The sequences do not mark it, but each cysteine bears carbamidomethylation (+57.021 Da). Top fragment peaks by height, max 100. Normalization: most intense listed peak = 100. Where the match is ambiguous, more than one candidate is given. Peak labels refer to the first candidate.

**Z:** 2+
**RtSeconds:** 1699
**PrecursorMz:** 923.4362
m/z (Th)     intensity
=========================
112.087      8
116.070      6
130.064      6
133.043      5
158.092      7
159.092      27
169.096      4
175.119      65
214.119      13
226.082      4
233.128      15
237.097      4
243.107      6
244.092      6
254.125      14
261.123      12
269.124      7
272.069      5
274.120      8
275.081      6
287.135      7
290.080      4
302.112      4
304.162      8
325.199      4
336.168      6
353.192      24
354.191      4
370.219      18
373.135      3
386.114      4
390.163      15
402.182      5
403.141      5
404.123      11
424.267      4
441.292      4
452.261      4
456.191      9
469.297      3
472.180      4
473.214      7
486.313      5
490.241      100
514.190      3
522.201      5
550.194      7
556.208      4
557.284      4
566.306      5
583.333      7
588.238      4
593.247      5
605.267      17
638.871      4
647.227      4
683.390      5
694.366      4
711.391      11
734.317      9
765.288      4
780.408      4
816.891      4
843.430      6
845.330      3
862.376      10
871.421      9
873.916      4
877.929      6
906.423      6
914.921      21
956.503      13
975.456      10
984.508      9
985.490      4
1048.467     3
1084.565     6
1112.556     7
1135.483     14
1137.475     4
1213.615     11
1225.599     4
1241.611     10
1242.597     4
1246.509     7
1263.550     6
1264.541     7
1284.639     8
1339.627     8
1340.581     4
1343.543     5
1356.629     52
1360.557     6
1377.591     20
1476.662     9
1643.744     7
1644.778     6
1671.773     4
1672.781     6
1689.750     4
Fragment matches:
* 490.241 = y3
* 175.119 = y1
* 1356.629 = b11
* 159.092 = imm. W
* 353.192 = b3-NH3
* 914.921 = precursor-NH3^2
* 1377.591 = y10
* 370.219 = b3
* 605.267 = y4
* 1135.483 = y8
* 214.119 = b2
* 1213.615 = a10
* 711.391 = b6
* 862.376 = y6
* 1241.611 = b10
* 975.456 = y7
* 871.421 = b7
* 984.508 = b8
* 734.317 = y5
* 1476.662 = y11
* 112.087 = imm. R-NH3
* 304.162 = y2
* 274.120 = int(DW-CO)
* 1339.627 = b11-NH3
* 1112.556 = b9
* 287.135 = y2-NH3
* 583.333 = b5
* 1246.509 = y9-NH3
* 473.214 = y3-NH3
* 158.092 = y1-NH3
* 1084.565 = a9
* 1360.557 = y10-NH3
* 1672.781 = b13+i
* 1263.550 = y9
* 243.107 = int(NQ)
* 843.430 = a7
* 403.141 = int(NQC)
* 133.043 = imm. C(cam)
* 402.182 = int(QCL)
* 566.306 = b5-NH3
* 302.112 = int(DW)
* 873.916 = y13^2
* 816.891 = y12^2
* 1671.773 = b13
* 694.366 = b6-NH3
* 452.261 = b4-NH3
* 441.292 = a4
* 588.238 = y4-NH3
* 373.135 = int(QED)
* 469.297 = b4
* 845.330 = y6-NH3
Interpretation: VNRVNQCLQEDWER, probability 99%
Modifications: only the fixed ones; Elemental formula: C76H120N26O26S; Monoisotopic mass: 1844.8588 Da; Precursor mass error: -0.5 ppm; Explained intensity: 69%; Neutral mass: 1844.858 Da

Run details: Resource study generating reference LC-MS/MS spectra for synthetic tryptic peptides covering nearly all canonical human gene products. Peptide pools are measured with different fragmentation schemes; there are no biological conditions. Recorded for this sample: run type: standard. Peptide fragmentation: HCD. Material: synthetic peptides.